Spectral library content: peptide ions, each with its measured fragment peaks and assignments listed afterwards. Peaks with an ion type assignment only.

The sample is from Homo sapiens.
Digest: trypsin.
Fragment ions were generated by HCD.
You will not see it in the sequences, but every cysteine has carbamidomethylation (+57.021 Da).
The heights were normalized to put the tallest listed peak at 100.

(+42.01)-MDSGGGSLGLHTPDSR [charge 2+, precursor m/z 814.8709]
```text
- 146.064 ... 5% "a(1)"
- 174.058 ... 17% "b(1)"
- 175.119 ... 11% "y(1)"
- 202.082 ... 2% "internal-SGG"
- 239.114 ... 4% "internal-HT"
- 262.150 ... 100% "y(2)"
- 289.085 ... 21% "b(2)"
- 376.119 ... 3% "b(3)"
- 415.128 ... 14% "b(4)-H2O"
- 433.138 ... 3% "b(4)"
- 474.231 ... 39% "y(4)"
- 490.160 ... 5% "b(5)"
- 547.179 ... 9% "b(6)"
- 575.279 ... 25% "y(5)"
- 616.204 ... 3% "b(7)-H2O"
- 618.320 ... 8% "y(13)-H2O^2"
- 634.219 ... 3% "b(7)"
- 712.339 ... 28% "y(6)"
- 786.307 ... 4% "b(9)-H2O"
- 804.318 ... 3% "b(9)"
- 805.865 ... 11% "precursor-H2O^2"
- 825.414 ... 4% "y(7)"
- 882.448 ... 24% "y(8)"
- 995.513 ... 4% "y(9)"
- 1054.465 ... 13% "b(11)"
- 1082.562 ... 3% "y(10)"
- 1155.502 ... 4% "b(12)"
- 1196.594 ... 5% "y(12)"
- 1253.629 ... 9% "y(13)"
- 1367.594 ... 4% "b(14)"
```
Estimated confidence: high